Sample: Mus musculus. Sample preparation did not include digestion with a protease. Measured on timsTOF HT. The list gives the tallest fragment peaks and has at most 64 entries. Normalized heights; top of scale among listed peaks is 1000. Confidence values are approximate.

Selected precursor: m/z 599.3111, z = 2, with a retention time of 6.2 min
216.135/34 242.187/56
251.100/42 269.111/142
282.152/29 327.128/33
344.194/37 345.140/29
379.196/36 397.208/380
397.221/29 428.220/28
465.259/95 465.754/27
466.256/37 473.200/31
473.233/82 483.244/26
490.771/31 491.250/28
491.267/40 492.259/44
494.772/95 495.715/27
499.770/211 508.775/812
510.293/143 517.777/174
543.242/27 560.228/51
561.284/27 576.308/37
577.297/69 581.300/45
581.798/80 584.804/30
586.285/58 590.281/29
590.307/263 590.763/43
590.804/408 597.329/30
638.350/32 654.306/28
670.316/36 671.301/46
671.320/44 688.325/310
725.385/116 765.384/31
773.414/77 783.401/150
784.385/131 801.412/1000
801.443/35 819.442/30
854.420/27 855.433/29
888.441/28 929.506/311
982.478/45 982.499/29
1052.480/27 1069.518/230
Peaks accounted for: 269.111 -> y2; 397.208 -> y3; 510.293 -> y4; 638.350 -> y5; 725.385 -> y6; 854.420 -> y7; 982.478 -> y8; 1069.518 -> y9; 216.135 -> b2; 344.194 -> b3; 473.233 -> b4; 688.325 -> b6; 801.412 -> b7; 929.506 -> b8; 465.259 -> b8++; 508.775 -> b9++; 251.100 -> y2-H2O; 379.196 -> y3-H2O; 1052.480 -> y9-NH3; 543.242 -> b5-NH3; 670.316 -> b6-H2O; 671.301 -> b6-NH3; 783.401 -> b7-H2O; 784.385 -> b7-NH3; 499.770 -> b9-H2O++; 773.414 -> a7; 590.307 -> parent-H2O++; 590.804 -> parent-NH3++; 242.187 -> internal IK; 327.128 -> internal SQE-H2O; 345.140 -> internal SQE; 473.200 -> internal QESQ
Best hit: KSQESQIKSY
Confidence: almost certain, 99%
Not ruled out: none
PTMs: none
Elemental formula: C51H84N14O19
Share of listed intensity explained: 80%
Bond coverage: 9 of 9
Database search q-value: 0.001
Neutral mass: 1196.608 Da
Stretches of unproven order: none